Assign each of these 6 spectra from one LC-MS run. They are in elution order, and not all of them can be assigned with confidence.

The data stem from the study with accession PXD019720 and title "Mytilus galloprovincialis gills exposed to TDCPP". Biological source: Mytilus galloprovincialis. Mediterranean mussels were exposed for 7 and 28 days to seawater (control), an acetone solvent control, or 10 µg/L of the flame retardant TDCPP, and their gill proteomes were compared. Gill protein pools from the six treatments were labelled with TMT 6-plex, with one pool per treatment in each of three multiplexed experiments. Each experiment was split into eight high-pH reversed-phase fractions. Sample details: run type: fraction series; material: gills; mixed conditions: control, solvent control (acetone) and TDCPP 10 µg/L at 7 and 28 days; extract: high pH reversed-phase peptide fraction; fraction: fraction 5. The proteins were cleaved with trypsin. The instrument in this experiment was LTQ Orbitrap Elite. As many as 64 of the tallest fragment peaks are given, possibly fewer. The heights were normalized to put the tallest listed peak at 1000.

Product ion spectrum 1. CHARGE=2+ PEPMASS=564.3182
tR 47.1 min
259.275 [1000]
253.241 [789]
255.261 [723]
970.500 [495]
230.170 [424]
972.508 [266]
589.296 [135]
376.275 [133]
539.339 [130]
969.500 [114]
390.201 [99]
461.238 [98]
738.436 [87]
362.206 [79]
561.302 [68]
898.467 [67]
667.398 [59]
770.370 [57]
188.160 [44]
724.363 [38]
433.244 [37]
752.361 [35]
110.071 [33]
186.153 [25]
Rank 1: [Acetyl]-FIGTQYK[TMT6plex], tentative
Interpreted peaks:
259.275 [1000] (unassigned)
253.241 [789] (unassigned)
255.261 [723] (unassigned)
970.500 [495] (unassigned)
230.170 [424] (tag ion)
972.508 [266] (unassigned)
589.296 [135] (b5)
376.275 [133] (y1)
539.339 [130] (y2)
969.500 [114] (unassigned)
390.201 [99] (unassigned)
461.238 [98] (b4)
738.436 [87] (unassigned)
362.206 [79] (unassigned)
561.302 [68] (a5)
898.467 [67] (unassigned)
667.398 [59] (y3)
770.370 [57] (unassigned)
188.160 [44] (unassigned)
724.363 [38] (a6)
433.244 [37] (a4)
752.361 [35] (b6)
110.071 [33] (unassigned)
186.153 [25] (unassigned)

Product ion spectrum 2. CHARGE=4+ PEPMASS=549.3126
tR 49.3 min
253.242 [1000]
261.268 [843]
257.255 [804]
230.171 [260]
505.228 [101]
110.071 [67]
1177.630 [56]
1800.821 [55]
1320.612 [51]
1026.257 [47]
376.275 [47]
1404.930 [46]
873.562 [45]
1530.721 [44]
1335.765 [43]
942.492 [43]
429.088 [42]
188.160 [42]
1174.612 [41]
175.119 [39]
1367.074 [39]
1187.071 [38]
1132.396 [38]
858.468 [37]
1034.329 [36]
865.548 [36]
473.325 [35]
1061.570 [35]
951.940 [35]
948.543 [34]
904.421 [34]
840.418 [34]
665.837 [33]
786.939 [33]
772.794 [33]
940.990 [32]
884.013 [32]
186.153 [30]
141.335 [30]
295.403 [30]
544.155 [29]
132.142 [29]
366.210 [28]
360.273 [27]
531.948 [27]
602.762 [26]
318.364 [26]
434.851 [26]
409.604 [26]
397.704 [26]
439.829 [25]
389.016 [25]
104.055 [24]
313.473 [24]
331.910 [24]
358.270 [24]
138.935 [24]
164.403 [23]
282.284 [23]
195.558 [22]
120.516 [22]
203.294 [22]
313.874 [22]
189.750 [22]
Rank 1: no peptide assigned

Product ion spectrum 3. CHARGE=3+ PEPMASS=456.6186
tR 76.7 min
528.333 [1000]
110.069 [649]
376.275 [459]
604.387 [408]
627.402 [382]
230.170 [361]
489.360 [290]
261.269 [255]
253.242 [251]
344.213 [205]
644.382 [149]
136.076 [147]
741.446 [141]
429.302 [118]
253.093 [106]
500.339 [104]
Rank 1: [TMT6plex]-NVIAHLDK[TMT6plex], leaning
Interpreted peaks:
528.333 [1000] (unassigned)
110.069 [649] (H immonium)
376.275 [459] (y1)
604.387 [408] (y3)
627.402 [382] (b4)
230.170 [361] (tag ion)
489.360 [290] (unassigned)
261.269 [255] (unassigned)
253.242 [251] (unassigned)
344.213 [205] (b1)
644.382 [149] (unassigned)
136.076 [147] (unassigned)
741.446 [141] (y4)
429.302 [118] (unassigned)
253.093 [106] (unassigned)
500.339 [104] (unassigned)

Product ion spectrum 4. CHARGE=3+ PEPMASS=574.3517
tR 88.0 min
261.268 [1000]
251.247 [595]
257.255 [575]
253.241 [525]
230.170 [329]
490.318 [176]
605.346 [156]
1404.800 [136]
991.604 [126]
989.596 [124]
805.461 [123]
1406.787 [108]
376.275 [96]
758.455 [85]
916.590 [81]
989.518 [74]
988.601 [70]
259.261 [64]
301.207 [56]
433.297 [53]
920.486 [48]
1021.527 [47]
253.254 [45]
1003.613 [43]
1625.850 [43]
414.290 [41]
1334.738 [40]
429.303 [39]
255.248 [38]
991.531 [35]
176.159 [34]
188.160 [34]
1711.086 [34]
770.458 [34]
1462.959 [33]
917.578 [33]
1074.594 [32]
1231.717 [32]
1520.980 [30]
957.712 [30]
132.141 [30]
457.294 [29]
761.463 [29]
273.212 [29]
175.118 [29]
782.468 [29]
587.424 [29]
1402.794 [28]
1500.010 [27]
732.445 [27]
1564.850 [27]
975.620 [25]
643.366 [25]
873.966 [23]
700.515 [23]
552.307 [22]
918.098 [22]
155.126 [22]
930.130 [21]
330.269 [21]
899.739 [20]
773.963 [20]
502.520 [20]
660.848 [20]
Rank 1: [TMT6plex]-K[TMT6plex]ITVTDDNK[TMT6plex], leaning
Interpreted peaks:
261.268 [1000] (unassigned)
251.247 [595] (unassigned)
257.255 [575] (unassigned)
253.241 [525] (unassigned)
230.170 [329] (tag ion)
490.318 [176] (y2)
605.346 [156] (y3)
1404.800 [136] (unassigned)
991.604 [126] (unassigned)
989.596 [124] (unassigned)
805.461 [123] (unassigned)
1406.787 [108] (unassigned)
376.275 [96] (y1)
758.455 [85] (unassigned)
916.590 [81] (unassigned)
989.518 [74] (unassigned)
988.601 [70] (unassigned)
259.261 [64] (unassigned)
301.207 [56] (unassigned)
433.297 [53] (unassigned)
920.486 [48] (y6)
1021.527 [47] (y7)
253.254 [45] (unassigned)
1003.613 [43] (unassigned)
1625.850 [43] (unassigned)
414.290 [41] (unassigned)
1334.738 [40] (unassigned)
429.303 [39] (unassigned)
255.248 [38] (unassigned)
991.531 [35] (unassigned)
176.159 [34] (unassigned)
188.160 [34] (unassigned)
1711.086 [34] (unassigned)
770.458 [34] (unassigned)
1462.959 [33] (unassigned)
917.578 [33] (unassigned)
1074.594 [32] (unassigned)
1231.717 [32] (b7)
1520.980 [30] (unassigned)
957.712 [30] (unassigned)
132.141 [30] (unassigned)
457.294 [29] (unassigned)
761.463 [29] (unassigned)
273.212 [29] (unassigned)
175.118 [29] (unassigned)
782.468 [29] (unassigned)
587.424 [29] (b1)
1402.794 [28] (unassigned)
1500.010 [27] (unassigned)
732.445 [27] (unassigned)
1564.850 [27] (unassigned)
975.620 [25] (unassigned)
643.366 [25] (unassigned)
873.966 [23] (unassigned)
700.515 [23] (b2)
552.307 [22] (unassigned)
918.098 [22] (unassigned)
155.126 [22] (unassigned)
930.130 [21] (unassigned)
330.269 [21] (unassigned)
899.739 [20] (unassigned)
773.963 [20] (unassigned)
502.520 [20] (unassigned)
660.848 [20] (unassigned)

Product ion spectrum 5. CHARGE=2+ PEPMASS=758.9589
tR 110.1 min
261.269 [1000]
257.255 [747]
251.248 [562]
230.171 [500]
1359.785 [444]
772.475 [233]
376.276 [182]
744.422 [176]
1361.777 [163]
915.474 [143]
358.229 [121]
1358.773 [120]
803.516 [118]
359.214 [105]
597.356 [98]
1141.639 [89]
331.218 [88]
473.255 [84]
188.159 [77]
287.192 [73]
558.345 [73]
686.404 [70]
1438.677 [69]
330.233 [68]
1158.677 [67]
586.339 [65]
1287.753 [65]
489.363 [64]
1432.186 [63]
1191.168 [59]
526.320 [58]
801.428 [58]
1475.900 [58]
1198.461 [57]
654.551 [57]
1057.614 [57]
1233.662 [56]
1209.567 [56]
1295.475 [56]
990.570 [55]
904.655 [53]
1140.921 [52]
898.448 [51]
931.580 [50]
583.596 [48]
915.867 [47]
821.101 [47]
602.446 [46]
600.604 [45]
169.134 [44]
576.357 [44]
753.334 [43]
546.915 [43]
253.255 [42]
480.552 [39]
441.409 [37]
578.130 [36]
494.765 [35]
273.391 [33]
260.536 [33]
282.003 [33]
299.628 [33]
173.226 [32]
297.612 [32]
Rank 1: [TMT6plex]-ENLQSNLLK[TMT6plex], fairly confident
Interpreted peaks:
261.269 [1000] (unassigned)
257.255 [747] (unassigned)
251.248 [562] (unassigned)
230.171 [500] (tag ion)
1359.785 [444] (unassigned)
772.475 [233] (unassigned)
376.276 [182] (y1)
744.422 [176] (unassigned)
1361.777 [163] (unassigned)
915.474 [143] (b6)
358.229 [121] (unassigned)
1358.773 [120] (unassigned)
803.516 [118] (y5)
359.214 [105] (b1)
597.356 [98] (unassigned)
1141.639 [89] (b8)
331.218 [88] (a1)
473.255 [84] (b2)
188.159 [77] (unassigned)
287.192 [73] (unassigned)
558.345 [73] (a3)
686.404 [70] (unassigned)
1438.677 [69] (unassigned)
330.233 [68] (unassigned)
1158.677 [67] (unassigned)
586.339 [65] (b3)
1287.753 [65] (unassigned)
489.363 [64] (y2)
1432.186 [63] (unassigned)
1191.168 [59] (unassigned)
526.320 [58] (unassigned)
801.428 [58] (b5)
1475.900 [58] (unassigned)
1198.461 [57] (unassigned)
654.551 [57] (unassigned)
1057.614 [57] (unassigned)
1233.662 [56] (unassigned)
1209.567 [56] (unassigned)
1295.475 [56] (unassigned)
990.570 [55] (unassigned)
904.655 [53] (unassigned)
1140.921 [52] (unassigned)
898.448 [51] (b6-NH3)
931.580 [50] (y6)
583.596 [48] (unassigned)
915.867 [47] (unassigned)
821.101 [47] (unassigned)
602.446 [46] (y3)
600.604 [45] (unassigned)
169.134 [44] (unassigned)
576.357 [44] (unassigned)
753.334 [43] (unassigned)
546.915 [43] (unassigned)
253.255 [42] (unassigned)
480.552 [39] (unassigned)
441.409 [37] (unassigned)
578.130 [36] (unassigned)
494.765 [35] (unassigned)
273.391 [33] (unassigned)
260.536 [33] (unassigned)
282.003 [33] (unassigned)
299.628 [33] (unassigned)
173.226 [32] (unassigned)
297.612 [32] (unassigned)

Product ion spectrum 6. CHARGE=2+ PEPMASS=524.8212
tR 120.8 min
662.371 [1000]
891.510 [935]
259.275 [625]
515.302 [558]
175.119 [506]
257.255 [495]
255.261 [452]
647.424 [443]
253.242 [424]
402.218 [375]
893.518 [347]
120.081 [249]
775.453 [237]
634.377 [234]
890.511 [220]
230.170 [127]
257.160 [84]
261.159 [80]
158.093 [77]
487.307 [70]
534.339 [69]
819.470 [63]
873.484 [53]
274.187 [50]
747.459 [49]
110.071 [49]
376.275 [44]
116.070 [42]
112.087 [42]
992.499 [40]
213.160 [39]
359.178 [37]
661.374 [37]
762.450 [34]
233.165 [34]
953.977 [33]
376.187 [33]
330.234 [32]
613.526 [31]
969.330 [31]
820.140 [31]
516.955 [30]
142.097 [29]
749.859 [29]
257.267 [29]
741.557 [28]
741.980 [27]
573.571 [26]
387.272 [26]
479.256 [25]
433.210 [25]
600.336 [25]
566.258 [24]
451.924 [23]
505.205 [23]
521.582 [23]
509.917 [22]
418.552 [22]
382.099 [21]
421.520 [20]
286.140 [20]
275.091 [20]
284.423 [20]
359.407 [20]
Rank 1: [TMT6plex]-GDIFLVR, doubtful; or [TMT6plex]-GDILFVR, doubtful
The peaks leave doubt about the order of one residue pair.
Interpreted peaks for the leading candidate:
662.371 [1000] (b4)
891.510 [935] (unassigned)
259.275 [625] (unassigned)
515.302 [558] (b3)
175.119 [506] (y1)
257.255 [495] (unassigned)
255.261 [452] (unassigned)
647.424 [443] (y5)
253.242 [424] (unassigned)
402.218 [375] (b2)
893.518 [347] (unassigned)
120.081 [249] (F immonium)
775.453 [237] (b5)
634.377 [234] (a4)
890.511 [220] (unassigned)
230.170 [127] (tag ion)
257.160 [84] (y2-NH3)
261.159 [80] (internal-IF)
158.093 [77] (y1-NH3)
487.307 [70] (a3)
534.339 [69] (y4)
819.470 [63] (unassigned)
873.484 [53] (unassigned)
274.187 [50] (y2)
747.459 [49] (a5)
110.071 [49] (unassigned)
376.275 [44] (unassigned)
116.070 [42] (unassigned)
112.087 [42] (R-NH3 immonium)
992.499 [40] (unassigned)
213.160 [39] (internal-LV)
359.178 [37] (unassigned)
661.374 [37] (unassigned)
762.450 [34] (y6)
233.165 [34] (internal-IF-CO)
953.977 [33] (unassigned)
376.187 [33] (internal-DIF)
330.234 [32] (unassigned)
613.526 [31] (unassigned)
969.330 [31] (unassigned)
820.140 [31] (unassigned)
516.955 [30] (unassigned)
142.097 [29] (unassigned)
749.859 [29] (unassigned)
257.267 [29] (unassigned)
741.557 [28] (unassigned)
741.980 [27] (unassigned)
573.571 [26] (unassigned)
387.272 [26] (y3)
479.256 [25] (unassigned)
433.210 [25] (unassigned)
600.336 [25] (unassigned)
566.258 [24] (unassigned)
451.924 [23] (unassigned)
505.205 [23] (unassigned)
521.582 [23] (unassigned)
509.917 [22] (unassigned)
418.552 [22] (unassigned)
382.099 [21] (unassigned)
421.520 [20] (unassigned)
286.140 [20] (unassigned)
275.091 [20] (unassigned)
284.423 [20] (unassigned)
359.407 [20] (unassigned)